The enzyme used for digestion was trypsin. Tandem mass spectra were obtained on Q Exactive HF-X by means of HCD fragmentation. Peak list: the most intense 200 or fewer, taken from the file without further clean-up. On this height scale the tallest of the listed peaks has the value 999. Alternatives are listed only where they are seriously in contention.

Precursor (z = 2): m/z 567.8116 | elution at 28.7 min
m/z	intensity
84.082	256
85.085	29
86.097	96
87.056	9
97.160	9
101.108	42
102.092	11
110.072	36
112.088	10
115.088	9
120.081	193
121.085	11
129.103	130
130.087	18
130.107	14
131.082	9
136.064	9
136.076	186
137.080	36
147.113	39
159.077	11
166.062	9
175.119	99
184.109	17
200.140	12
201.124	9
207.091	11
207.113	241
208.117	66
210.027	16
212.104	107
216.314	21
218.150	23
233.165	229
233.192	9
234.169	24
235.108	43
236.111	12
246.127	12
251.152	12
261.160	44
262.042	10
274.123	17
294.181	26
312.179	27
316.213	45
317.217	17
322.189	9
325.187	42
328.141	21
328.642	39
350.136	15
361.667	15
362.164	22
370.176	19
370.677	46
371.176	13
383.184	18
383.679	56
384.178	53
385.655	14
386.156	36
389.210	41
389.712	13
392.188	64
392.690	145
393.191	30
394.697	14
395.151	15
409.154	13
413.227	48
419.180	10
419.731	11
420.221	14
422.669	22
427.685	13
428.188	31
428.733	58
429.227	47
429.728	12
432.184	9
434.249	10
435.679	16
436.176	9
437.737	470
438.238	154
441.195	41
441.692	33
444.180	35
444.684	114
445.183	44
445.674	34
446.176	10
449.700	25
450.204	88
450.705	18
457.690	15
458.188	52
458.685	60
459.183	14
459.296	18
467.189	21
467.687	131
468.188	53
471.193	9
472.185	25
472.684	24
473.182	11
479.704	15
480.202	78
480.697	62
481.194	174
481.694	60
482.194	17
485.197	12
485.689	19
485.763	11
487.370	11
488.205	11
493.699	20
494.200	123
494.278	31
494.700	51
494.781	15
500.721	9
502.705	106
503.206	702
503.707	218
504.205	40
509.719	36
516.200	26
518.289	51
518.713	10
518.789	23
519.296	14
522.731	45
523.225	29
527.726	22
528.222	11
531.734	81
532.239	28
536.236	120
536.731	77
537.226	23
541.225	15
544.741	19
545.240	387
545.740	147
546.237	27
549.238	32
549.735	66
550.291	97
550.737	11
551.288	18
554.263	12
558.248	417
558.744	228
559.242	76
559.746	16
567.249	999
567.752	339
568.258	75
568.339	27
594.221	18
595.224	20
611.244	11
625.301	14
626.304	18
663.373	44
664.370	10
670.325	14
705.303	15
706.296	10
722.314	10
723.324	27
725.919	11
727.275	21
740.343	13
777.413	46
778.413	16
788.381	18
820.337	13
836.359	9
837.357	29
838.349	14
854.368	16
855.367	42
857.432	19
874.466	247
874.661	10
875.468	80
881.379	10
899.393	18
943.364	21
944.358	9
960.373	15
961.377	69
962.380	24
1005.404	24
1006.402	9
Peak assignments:
175.119 y1
312.179 y2
413.227 y3
550.291 y4
663.373 y5
777.413 y6
389.210 y6^2
874.466 y7
437.737 y7^2
494.278 y8^2
261.160 b2
857.432 y7-17
428.733 y7-18^2
429.227 y7-17^2
485.763 y8-17^2
233.165 a2
325.187 int(LPN)
86.097 Imm-L/I
87.056 Imm-N
110.072 Imm-H
112.088 Imm-R-17
120.081 Imm-F
121.085 Imm-F iso1
234.169 a2 iso1
389.712 y6^2 iso1
429.728 y7-17^2 iso1
438.238 y7^2 iso1
494.781 y8^2 iso1
778.413 y6 iso1
875.468 y7 iso1
Potential peptides:
  FLPNLHTHR - 99%
Mods: none
Calculated monoisotopic mass: 1133.6094 Da
Cleavages seen: 8 of 8
Measured neutral mass: 1133.609 Da
Residues whose order the peaks leave open: none